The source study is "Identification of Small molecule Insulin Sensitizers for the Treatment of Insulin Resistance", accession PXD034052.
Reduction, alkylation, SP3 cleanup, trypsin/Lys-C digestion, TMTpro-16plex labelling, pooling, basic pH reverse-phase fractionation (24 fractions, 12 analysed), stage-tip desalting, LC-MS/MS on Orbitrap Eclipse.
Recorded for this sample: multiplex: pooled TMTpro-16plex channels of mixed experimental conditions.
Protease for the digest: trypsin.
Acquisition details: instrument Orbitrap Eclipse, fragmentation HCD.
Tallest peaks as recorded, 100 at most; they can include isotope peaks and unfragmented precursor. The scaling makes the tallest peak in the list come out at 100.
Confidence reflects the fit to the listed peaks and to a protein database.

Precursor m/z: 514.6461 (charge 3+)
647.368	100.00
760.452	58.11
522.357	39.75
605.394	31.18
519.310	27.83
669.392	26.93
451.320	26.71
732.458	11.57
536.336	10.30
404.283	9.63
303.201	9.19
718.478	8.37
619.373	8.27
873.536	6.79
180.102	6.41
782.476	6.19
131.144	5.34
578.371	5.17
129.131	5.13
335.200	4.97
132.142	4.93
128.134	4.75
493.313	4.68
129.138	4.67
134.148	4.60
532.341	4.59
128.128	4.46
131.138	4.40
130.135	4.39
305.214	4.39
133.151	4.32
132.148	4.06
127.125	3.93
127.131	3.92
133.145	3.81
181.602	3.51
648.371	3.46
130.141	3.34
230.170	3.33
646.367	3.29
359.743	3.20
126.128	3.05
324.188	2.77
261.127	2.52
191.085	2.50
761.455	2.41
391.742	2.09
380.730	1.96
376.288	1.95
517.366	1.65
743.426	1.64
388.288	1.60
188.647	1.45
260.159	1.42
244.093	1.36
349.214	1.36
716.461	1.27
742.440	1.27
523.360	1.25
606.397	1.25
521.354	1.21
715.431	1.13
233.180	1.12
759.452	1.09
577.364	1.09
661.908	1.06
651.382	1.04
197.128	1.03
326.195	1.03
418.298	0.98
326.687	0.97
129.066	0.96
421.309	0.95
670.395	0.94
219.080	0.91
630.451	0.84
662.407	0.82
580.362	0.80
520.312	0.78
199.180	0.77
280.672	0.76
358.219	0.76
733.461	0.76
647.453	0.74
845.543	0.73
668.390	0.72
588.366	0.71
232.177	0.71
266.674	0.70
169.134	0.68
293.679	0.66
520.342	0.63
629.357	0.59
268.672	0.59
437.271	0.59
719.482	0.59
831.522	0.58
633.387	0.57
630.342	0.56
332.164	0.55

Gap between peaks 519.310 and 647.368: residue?
For a gap of 128.058, the match is glutamine (Q), with residue mass 128.059.

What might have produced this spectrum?
(tmtpro)-VDQIIM(ox)AK(tmtpro), probability 99%

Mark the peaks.
126.128,tag reporter
127.125,tag reporter
127.131,tag reporter
128.128,tag reporter
128.134,tag reporter
129.131,tag reporter
129.138,tag reporter
130.135,tag reporter
130.141,tag reporter
131.138,tag reporter
131.144,tag reporter
132.142,tag reporter
132.148,tag reporter
133.145,tag reporter
133.151,tag reporter
134.148,tag reporter
191.085,int M(ox)A-CO
219.080,int M(ox)A
244.093,int DQ
261.127,int IM(ox)
303.201,y3-CH4SO 2+
305.214,intact tag
326.687,y3-NH3 2+
332.164,int IM(ox)A
335.200,y3 2+
359.743,y4-CH4SO 2+
376.288,a1
391.742,y4 2+
404.283,b1
451.320,y1
493.313,precursor-CH4SO 3+
519.310,b2
520.312,b2 iso1
522.357,y2
523.360,y2 iso1
605.394,y3-CH4SO
606.397,y3-CH4SO iso1
619.373,a3
629.357,b3-H2O
630.342,b3-NH3
647.368,b3
648.371,b3 iso1
651.382,y3-H2O
669.392,y3
670.395,y3 iso1
718.478,y4-CH4SO
719.482,y4-CH4SO iso1
732.458,a4
733.461,a4 iso1
742.440,b4-H2O
743.426,b4-NH3
760.452,b4
761.455,b4 iso1
782.476,y4
845.543,a5
873.536,b5

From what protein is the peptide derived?
T-complex protein 1 subunit theta (Cct8, P42932), residues 521 to 528; number of other genes with the same peptide: 1.